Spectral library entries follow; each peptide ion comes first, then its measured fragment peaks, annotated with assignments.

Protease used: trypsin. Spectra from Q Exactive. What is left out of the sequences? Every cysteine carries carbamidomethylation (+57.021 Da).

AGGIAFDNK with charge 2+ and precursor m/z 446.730
70.066 ... 13.2
72.081 ... 9.0
80.579 ... 2.9
80.582 ... 2.8
84.081 ... 20.4 imm. K-NH3
86.097 ... 100.0 imm. L/I
91.057 ... 2.9
101.071 ... 12.1 a2
110.072 ... 16.3
120.081 ... 8.8 imm. F
129.066 ... 23.6 b2
129.102 ... 35.3 y1-H2O
130.086 ... 6.2 y1-NH3
136.076 ... 19.5
141.066 ... 5.1
143.118 ... 39.1 GI-CO internal
147.113 ... 14.1 y1
149.104 ... 2.6
158.092 ... 2.6 a3
159.113 ... 2.3
171.113 ... 6.2 GI internal
173.104 ... 2.4
175.119 ... 10.3
186.087 ... 23.5 b3
187.108 ... 4.5
191.118 ... 10.1 AF-CO internal
200.140 ... 5.8
209.092 ... 3.4
219.113 ... 8.7 AF internal
226.119 ... 8.6
228.134 ... 6.8 GGI internal
241.118 ... 2.5
242.150 ... 4.6 GIA internal
244.129 ... 10.4 y2-NH3
249.160 ... 6.5
257.125 ... 2.5
260.197 ... 6.8
261.156 ... 42.6 y2
263.102 ... 4.0 FD internal
271.176 ... 31.3 a4
299.171 ... 7.1 b4
301.129 ... 2.5
323.136 ... 5.8
329.193 ... 3.5
334.139 ... 7.8 AFD internal
341.147 ... 6.7
342.213 ... 3.6
359.155 ... 6.6 y3-NH3
360.029 ... 9.8
361.026 ... 4.5
376.183 ... 20.4 y3
377.147 ... 2.7 FDN internal
385.255 ... 4.1
414.270 ... 2.8
478.197 ... 3.2
509.222 ... 2.6
523.251 ... 29.7 y4
577.261 ... 4.2 y5-NH3
594.289 ... 72.0 y5
616.342 ... 10.6
707.371 ... 2.5 y6
764.397 ... 7.7 y7
821.416 ... 8.4 y8
892.443 ... 3.2
Estimated confidence: very high, 99%

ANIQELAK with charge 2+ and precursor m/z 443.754
70.066 ... 21.6
72.082 ... 14.7
80.853 ... 2.0
84.045 ... 4.0 imm. E-H2O
84.081 ... 19.2 imm. K-NH3
86.097 ... 100.0 imm. L/I
88.040 ... 8.4
101.071 ... 2.9 imm. Q
102.055 ... 3.5 imm. E
110.072 ... 6.9
120.081 ... 4.1
129.103 ... 19.1 y1-H2O
130.086 ... 8.8 y1-NH3
136.076 ... 11.5
141.066 ... 11.8
147.113 ... 19.0 y1
155.082 ... 2.1
155.118 ... 4.5
157.134 ... 12.2
167.082 ... 5.5
169.061 ... 11.9 b2-NH3
173.104 ... 5.7
175.119 ... 6.6
183.113 ... 7.1
183.149 ... 3.4
185.129 ... 11.2
186.088 ... 30.0 b2
189.087 ... 2.7
200.140 ... 31.0 y2-H2O
200.402 ... 5.0
218.150 ... 13.8 y2
228.134 ... 7.4
230.151 ... 4.7
242.150 ... 5.1
254.151 ... 15.4
258.109 ... 5.1
282.145 ... 4.2 b3-NH3
299.172 ... 4.8 b3
315.177 ... 6.2
331.234 ... 9.0 y3
353.183 ... 2.1 IQE-H2O internal
354.167 ... 3.7
360.199 ... 9.7
371.193 ... 10.0 IQE internal
389.251 ... 5.8
420.209 ... 4.7
460.277 ... 13.8 y4
475.226 ... 4.9
483.293 ... 3.1
518.295 ... 4.7
532.345 ... 3.1
546.263 ... 24.8
570.324 ... 4.9 y5-H2O
571.309 ... 17.4 y5-NH3
588.336 ... 13.6 y5
615.344 ... 24.4
629.397 ... 18.6
635.314 ... 2.2
659.347 ... 28.4
701.420 ... 15.5 y6
702.373 ... 6.0
757.285 ... 3.0
773.412 ... 3.6
782.413 ... 2.8
Estimated confidence: very high, 99%